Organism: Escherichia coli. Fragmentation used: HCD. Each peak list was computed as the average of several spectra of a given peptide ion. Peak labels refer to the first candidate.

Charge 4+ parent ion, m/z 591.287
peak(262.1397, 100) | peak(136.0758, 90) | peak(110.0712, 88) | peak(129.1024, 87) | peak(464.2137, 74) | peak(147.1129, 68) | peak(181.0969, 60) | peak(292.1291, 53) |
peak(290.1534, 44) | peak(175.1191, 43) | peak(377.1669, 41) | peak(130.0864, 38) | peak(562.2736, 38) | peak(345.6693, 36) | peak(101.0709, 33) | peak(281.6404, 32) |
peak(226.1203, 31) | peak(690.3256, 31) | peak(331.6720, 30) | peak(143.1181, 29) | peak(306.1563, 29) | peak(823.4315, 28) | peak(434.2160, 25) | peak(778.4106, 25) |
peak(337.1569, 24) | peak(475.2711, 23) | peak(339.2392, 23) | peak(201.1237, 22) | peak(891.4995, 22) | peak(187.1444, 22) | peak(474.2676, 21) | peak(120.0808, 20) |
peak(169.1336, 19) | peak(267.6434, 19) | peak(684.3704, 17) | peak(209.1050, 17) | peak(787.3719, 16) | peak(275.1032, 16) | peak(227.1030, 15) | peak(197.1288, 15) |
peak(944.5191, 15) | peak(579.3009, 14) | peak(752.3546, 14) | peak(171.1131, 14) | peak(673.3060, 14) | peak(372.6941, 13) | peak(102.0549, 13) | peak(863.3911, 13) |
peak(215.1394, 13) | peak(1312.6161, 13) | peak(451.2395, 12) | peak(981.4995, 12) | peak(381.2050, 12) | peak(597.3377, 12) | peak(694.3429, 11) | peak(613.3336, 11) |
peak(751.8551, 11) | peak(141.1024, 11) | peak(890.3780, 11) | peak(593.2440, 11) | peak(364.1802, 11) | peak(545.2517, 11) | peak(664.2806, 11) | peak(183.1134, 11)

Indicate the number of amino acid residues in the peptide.
Its length is 21 residues.

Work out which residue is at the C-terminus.
Lysine, i.e. K.

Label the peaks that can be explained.
y1 +K 147.1129
y2 +D 262.1397
y3 +N[Deamidated] 377.1669
y5 +SE 593.2440
y6 +A 664.2806
y8 +PE 890.3780
y12²⁺ 694.3429
y13²⁺ +D 751.8551
y14²⁺ +A 787.3719
b3 +PAH 306.1563
b4 +Q 434.2160
b5 +Q 562.2736
b5²⁺ 281.6404
b6 +Q 690.3256
b6²⁺ 345.6693
y1-H2O 129.1024
y1-NH3 130.0864
b5-NH3 545.2517
b6-NH3 673.3060
b6-NH3²⁺ 337.1569
a2 141.1024
immonium Q 101.0709
immonium E 102.0549
immonium H 110.0712
y13²⁺ M+1 752.3546

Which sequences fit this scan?
PAHQQQVADILRDPEASEN[Deamidated]DK - 99%